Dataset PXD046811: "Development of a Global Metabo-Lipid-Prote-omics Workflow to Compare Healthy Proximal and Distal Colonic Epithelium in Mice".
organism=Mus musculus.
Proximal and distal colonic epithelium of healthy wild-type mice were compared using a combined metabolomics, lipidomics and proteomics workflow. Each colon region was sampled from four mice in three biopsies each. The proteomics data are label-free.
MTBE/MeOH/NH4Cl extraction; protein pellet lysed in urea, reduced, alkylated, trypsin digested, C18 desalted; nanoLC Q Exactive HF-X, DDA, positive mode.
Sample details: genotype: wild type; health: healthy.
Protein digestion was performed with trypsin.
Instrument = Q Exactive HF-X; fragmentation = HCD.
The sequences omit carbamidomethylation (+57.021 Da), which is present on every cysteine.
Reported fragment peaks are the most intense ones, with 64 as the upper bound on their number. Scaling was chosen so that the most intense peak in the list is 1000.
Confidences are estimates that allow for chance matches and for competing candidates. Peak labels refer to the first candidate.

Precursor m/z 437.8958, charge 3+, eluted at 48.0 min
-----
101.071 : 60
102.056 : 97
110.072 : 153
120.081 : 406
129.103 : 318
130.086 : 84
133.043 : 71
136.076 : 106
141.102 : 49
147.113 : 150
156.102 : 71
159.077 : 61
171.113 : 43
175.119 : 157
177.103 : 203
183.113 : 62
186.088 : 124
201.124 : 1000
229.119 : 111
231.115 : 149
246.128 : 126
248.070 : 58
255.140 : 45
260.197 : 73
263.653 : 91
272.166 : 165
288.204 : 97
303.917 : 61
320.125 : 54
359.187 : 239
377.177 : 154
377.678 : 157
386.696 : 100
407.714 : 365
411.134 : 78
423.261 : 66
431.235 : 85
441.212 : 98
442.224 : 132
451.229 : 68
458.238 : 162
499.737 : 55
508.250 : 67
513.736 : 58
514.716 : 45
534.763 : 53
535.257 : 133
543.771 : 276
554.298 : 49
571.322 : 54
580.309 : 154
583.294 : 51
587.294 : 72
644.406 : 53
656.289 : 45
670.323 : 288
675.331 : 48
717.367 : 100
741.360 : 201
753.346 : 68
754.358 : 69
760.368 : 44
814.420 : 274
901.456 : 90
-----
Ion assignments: [(147.113, "y(1) +K"), (260.197, "y(2) +L"), (423.261, "y(3) +Y"), (583.294, "y(4) +C"), (670.323, "y(5) +S"), (741.360, "y(6) +A"), (458.238, "b(4)"), (571.322, "b(5) +L"), (129.103, "y(1)-H2O"), (130.086, "y(1)-NH3"), (441.212, "b(4)-NH3"), (554.298, "b(5)-NH3"), (133.043, "imm. C(cam)"), (136.076, "imm. Y")]
Peptide matches:
* TKNNLASCYLK (very high, 99%)
Mods: only the fixed ones
Error: +0.2 ppm
Intensity explained: 21%
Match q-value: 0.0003
Neutral mass: 1310.666 Da
Order not fixed by the main ion series: T1-N4
Another precursor seems to contribute: DIANSPHELYR, charge 3, m/z 438.89; its peaks: y(1) 175.119, b(2) 229.119, y(4) 580.309, y(5) 717.367, y(6) 814.420, y(7) 901.456